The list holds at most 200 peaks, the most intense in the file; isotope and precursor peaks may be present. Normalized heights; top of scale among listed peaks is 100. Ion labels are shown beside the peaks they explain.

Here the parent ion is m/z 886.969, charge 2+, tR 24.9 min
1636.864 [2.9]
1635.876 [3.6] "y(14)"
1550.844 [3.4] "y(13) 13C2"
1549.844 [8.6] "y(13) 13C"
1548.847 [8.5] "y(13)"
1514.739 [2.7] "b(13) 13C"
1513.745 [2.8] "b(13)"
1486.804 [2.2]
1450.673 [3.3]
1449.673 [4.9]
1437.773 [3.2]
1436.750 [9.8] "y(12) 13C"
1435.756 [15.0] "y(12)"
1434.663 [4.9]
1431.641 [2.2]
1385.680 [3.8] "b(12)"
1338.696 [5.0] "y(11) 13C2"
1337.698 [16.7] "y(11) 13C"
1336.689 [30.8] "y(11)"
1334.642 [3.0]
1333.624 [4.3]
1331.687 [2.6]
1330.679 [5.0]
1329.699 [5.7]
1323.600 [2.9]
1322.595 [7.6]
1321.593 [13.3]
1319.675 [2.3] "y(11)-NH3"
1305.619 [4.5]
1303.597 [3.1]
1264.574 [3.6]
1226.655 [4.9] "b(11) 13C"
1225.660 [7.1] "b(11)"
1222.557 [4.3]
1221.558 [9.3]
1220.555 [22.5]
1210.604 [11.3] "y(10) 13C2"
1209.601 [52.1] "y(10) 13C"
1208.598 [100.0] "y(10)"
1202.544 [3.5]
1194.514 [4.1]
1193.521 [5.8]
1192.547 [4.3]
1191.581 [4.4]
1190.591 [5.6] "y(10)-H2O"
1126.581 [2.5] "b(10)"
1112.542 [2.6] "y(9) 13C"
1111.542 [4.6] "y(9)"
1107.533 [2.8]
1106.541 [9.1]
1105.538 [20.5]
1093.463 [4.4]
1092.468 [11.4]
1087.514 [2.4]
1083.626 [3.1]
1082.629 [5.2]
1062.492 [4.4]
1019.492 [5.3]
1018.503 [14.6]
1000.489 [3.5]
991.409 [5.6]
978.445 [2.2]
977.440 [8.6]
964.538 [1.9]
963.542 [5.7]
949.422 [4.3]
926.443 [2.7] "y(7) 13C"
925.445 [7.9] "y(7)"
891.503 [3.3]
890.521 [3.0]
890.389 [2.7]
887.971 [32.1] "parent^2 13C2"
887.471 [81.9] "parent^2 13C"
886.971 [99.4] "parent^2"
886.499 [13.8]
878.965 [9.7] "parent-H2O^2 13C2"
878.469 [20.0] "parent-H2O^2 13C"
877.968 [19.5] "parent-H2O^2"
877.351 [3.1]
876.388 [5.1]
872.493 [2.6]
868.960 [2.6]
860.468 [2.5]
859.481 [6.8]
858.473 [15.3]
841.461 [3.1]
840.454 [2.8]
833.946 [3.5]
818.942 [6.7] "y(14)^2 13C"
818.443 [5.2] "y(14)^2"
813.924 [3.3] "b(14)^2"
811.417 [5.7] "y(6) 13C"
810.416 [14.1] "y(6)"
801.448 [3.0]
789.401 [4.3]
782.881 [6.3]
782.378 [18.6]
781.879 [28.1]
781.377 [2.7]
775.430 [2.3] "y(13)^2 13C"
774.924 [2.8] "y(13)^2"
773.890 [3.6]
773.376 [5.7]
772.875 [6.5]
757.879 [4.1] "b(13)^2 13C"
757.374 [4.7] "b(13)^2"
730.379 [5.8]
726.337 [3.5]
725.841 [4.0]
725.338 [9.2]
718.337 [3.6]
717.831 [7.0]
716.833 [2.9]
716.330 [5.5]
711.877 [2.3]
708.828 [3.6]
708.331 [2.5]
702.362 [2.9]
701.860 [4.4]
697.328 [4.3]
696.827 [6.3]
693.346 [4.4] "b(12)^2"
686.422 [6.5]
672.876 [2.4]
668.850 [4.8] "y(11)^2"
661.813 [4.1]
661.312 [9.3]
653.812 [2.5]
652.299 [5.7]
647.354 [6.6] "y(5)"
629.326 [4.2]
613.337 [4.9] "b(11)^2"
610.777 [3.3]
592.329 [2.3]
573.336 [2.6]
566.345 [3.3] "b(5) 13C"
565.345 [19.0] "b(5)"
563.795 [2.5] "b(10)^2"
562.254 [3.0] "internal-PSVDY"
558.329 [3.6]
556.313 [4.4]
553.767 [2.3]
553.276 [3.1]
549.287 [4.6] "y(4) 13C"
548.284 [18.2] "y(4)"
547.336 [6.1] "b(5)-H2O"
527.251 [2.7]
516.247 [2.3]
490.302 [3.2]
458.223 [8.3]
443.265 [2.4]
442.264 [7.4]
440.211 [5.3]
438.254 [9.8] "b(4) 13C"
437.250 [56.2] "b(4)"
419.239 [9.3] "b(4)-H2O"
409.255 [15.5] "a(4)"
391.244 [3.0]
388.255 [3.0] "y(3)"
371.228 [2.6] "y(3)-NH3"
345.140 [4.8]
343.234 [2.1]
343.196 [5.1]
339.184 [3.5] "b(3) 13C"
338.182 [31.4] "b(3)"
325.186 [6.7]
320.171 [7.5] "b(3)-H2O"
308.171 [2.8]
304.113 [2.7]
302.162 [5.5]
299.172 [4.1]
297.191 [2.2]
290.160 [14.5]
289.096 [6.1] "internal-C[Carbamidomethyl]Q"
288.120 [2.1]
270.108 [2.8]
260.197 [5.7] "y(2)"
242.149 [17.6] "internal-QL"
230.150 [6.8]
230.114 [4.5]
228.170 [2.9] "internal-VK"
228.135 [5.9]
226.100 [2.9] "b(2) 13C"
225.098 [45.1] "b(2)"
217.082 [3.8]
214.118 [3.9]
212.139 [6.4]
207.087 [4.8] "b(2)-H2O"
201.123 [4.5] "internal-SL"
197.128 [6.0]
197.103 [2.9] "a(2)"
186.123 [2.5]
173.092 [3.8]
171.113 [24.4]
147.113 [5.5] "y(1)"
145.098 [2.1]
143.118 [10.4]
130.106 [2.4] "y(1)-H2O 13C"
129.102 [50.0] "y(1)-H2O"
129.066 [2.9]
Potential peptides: {"HSLVKPSVDYVC[Carbamidomethyl]QLK": 0.99}
Mods: carbamidomethylation on C12; Calculated monoisotopic mass: 1771.9291 Da; Organism: Homo sapiens; Neutral mass: 1771.923 Da; Stretches of unproven order: S7-V8

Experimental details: Taxon: Homo sapiens. Sample details: run type: fraction series; strain: Hep3B; material: cells; health: hepatocellular carcinoma; method: Q Exactive, data-dependent LC-MS/MS; fraction: fraction 9. Tandem mass spectra were obtained by HCD.